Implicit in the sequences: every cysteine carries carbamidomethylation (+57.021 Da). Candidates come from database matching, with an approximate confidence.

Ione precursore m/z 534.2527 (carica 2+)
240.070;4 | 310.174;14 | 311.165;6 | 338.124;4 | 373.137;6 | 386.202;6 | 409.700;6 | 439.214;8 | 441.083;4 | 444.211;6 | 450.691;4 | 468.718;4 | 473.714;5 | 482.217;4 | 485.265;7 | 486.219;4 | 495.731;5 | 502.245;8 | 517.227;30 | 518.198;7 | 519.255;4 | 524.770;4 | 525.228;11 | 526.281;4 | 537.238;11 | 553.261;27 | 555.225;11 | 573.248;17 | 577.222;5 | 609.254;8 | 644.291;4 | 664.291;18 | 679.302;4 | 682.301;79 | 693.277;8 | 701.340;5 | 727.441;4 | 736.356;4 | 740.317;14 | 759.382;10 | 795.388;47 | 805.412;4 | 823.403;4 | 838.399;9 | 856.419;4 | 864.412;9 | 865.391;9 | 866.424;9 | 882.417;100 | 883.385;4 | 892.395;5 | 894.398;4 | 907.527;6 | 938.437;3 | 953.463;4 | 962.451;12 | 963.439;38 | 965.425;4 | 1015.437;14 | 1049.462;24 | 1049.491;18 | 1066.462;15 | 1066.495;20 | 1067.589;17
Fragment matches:
ion	m/z
y2	310.174
y3	439.214
y4	553.261
y5	682.301
y6	795.388
y7	882.417
y8	953.463
b4	386.202
y5-H2O	664.291
y7-H2O	864.412
y7-NH3	865.391
y8-NH3++	468.718
b7-H2O	740.317
int ENE	373.137
int SIEN	444.211
int IENE	486.219
Likeliest peptide: NASIENEYK 99%
Formula: C45H70N12O18
Error: -2.1 ppm
Matched intensity: 46%
Backbone bonds with an ion: 7 of 8
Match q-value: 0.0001
Protein: Transcription factor TFIIIB component B'' (BDP1, P46678)
Residues: 386-394
Measured neutral mass: 1066.491 Da
Order taken from the database: Y8-K9

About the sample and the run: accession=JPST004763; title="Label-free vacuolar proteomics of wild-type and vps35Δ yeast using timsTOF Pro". Sample organism: Saccharomyces cerevisiae. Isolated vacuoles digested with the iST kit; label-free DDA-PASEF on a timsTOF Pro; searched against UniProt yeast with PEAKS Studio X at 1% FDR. Sample details: strain: BY4741; material: isolated vacuoles; genotype: vps35 deletion; time: stationary phase. Proteolysis was carried out with trypsin. What were the spectra measured on? timsTOF Pro.